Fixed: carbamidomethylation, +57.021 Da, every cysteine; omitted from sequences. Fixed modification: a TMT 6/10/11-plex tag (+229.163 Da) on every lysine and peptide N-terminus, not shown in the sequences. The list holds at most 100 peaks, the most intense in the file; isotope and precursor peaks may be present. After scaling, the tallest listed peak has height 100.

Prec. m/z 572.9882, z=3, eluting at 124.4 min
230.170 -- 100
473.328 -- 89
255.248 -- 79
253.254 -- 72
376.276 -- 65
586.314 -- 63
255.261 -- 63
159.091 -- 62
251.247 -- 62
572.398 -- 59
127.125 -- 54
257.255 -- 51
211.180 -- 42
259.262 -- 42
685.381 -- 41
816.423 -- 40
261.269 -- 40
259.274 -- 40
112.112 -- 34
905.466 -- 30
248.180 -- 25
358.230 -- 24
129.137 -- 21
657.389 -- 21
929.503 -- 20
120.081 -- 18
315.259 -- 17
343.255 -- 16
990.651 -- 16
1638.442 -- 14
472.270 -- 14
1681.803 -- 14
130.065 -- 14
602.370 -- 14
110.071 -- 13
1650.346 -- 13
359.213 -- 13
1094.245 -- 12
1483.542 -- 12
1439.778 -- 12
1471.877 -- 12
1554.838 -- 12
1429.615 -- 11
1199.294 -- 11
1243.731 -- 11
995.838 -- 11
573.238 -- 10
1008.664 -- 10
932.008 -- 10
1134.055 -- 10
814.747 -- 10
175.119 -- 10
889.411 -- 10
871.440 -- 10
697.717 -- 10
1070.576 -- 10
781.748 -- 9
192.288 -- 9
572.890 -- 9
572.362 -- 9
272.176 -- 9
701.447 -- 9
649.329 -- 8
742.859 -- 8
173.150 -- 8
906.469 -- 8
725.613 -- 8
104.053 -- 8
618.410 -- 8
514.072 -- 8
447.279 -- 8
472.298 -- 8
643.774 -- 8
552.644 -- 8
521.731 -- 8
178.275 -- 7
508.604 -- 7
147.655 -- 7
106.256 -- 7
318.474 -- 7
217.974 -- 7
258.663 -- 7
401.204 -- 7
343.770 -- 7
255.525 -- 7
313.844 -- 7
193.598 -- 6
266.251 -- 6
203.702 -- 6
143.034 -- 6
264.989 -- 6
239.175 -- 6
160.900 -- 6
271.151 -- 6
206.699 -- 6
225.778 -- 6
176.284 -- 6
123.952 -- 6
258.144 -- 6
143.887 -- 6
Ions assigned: 376.276 -> y1; 473.328 -> y2; 602.370 -> y3; 358.230 -> b1; 472.270 -> b2; 586.314 -> b3; 685.381 -> b4; 816.423 -> b5; 929.503 -> b6; 657.389 -> a4; 104.053 -> immonium M; 159.091 -> immonium W; 230.170 -> tag ion; 127.125 -> tag reporter; 129.137 -> tag reporter
Sequences that fit:
1) QNNVMLWEPK: very high
Molecular formula: C72[13C]8H127N17[15N]2O20S | Monoisotopic mass: 1715.9435 Da | Share of listed intensity explained: 33% | Backbone bonds with an ion: 9 of 9 | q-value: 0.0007 | From protein: VWFD domain-containing protein (MGAL_10B075027, A0A8B6DL53) | Taxon: Mytilus galloprovincialis | Neutral mass: 1715.943 Da | Order taken from the database: none

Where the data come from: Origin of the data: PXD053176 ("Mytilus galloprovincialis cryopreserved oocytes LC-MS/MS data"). The sample was taken from Mytilus galloprovincialis. Conditions of this sample: material: oocytes; multiplexed conditions: seawater control, DMSO 1.5 M, ethylene glycol 1.5 M, each cryoprotectant with flash freezing or monitored slow freezing; fraction: 5. The sample was digested using trypsin. The mass spectrometer used for acquisition was LTQ Orbitrap Elite.